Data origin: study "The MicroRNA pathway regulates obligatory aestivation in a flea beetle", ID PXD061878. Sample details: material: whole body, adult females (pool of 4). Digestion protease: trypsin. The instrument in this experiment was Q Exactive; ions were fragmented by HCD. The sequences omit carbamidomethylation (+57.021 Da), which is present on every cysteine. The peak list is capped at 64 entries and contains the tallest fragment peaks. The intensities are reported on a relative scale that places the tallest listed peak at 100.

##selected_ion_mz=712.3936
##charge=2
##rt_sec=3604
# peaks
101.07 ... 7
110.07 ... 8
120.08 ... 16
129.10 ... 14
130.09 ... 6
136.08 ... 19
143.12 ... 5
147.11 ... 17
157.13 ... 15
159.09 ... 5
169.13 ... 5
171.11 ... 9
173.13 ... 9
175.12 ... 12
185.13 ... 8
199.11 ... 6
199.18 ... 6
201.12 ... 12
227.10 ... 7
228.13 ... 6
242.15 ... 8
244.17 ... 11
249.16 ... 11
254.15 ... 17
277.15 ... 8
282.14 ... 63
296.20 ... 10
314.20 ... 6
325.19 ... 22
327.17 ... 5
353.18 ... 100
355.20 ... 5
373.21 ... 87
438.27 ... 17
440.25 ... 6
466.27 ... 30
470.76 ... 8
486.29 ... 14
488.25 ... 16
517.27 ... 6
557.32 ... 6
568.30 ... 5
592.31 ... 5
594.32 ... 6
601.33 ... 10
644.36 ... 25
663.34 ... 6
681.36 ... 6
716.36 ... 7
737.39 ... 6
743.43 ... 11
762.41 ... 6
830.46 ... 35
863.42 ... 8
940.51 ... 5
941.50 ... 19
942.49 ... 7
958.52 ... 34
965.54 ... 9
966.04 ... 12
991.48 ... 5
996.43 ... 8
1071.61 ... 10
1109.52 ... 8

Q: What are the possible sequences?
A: (-17.03)-QAVAIQSVSALPEK
Confidence: confident

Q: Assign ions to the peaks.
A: 147.11: y1 +K, 373.21: y3 +PE, 486.29: y4 +L, 557.32: y5 +A, 644.36: y6 +S, 743.43: y7 +V, 830.46: y8 +S, 958.52: y9 +Q, 1071.61: y10 +I, 282.14: b3 +(-17.03)-QAV, 353.18: b4 +A, 466.27: b5 +I, 594.32: b6 +Q, 681.36: b7 +S, 129.10: y1-18, 130.09: y1-17, 355.20: y3-18, 940.51: y9-18, 941.50: y9-17, 470.76: y9-18(2+), 663.34: b7-18, 762.41: b8-18, 254.15: a3, 325.19: a4, 438.27: a5, 143.12: AV-28 internal, 157.13: AI-28 internal, 171.11: AV internal, 185.13: AI internal, 199.11: PE-28 internal, 227.10: PE internal, 242.15: IQ internal, 101.07: immonium Q